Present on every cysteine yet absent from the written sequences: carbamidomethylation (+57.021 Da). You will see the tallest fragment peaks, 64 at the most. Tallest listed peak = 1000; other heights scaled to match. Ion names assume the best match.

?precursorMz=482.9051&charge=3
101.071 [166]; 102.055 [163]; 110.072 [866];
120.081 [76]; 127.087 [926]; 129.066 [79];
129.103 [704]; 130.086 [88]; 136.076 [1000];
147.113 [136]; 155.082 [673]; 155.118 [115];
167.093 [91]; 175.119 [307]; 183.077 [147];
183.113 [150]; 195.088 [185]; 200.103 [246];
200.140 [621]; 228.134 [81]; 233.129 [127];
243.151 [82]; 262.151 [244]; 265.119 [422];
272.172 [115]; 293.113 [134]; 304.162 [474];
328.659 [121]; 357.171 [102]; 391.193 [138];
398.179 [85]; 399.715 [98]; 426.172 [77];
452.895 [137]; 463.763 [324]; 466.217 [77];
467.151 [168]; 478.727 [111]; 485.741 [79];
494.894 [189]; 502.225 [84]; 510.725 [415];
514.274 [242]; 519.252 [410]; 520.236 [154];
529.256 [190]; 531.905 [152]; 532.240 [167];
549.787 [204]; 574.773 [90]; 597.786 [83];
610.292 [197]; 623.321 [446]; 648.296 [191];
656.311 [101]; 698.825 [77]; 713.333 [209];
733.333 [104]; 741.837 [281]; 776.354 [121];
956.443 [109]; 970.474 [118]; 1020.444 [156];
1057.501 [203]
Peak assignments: Q immonium at 101.071, E immonium at 102.055, y1 at 175.119, a2 at 200.140, b2 at 228.134, y2 at 304.162, y9-CH4SO^2+ at 478.727, y4-H2O at 502.225, y9^2+ at 510.725, y4 at 520.236, y10^2+ at 574.773, y11^2+ at 610.292, y5 at 648.296, y7 at 776.354, y9-CH4SO at 956.443, y9 at 1020.444
Candidates, best first:
- NLAKPM(+15.99)GAQTDER (prob. 99%)
Mods: oxidation on M6
Error: +0.1 ppm
Cleavages seen: 8 of 12
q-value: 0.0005
Protein: WD repeat and FYVE domain-containing protein 3 (Wdfy3, Q6VNB8)
Location: 2733-2745
Probably co-isolated: GPYESGSGHSSGLGHQESR (4+, m/z 482.97): b2 at 155.082, y2 at 262.151, y3 at 391.193, y4 at 519.252, y5 at 656.311, y6 at 713.333, y9 at 970.474, y10 at 1057.501

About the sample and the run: Taxonomy: Mus musculus. Conditions of this sample: strain: T. gondii ME49 expressing GFP and luciferase; material: bone marrow-derived dendritic cells; treatment: Toxoplasma gondii infection; time: 2 h post-infection. For digestion, trypsin was used. Mass spectrometer: Q Exactive HF. Fragmentation method: HCD.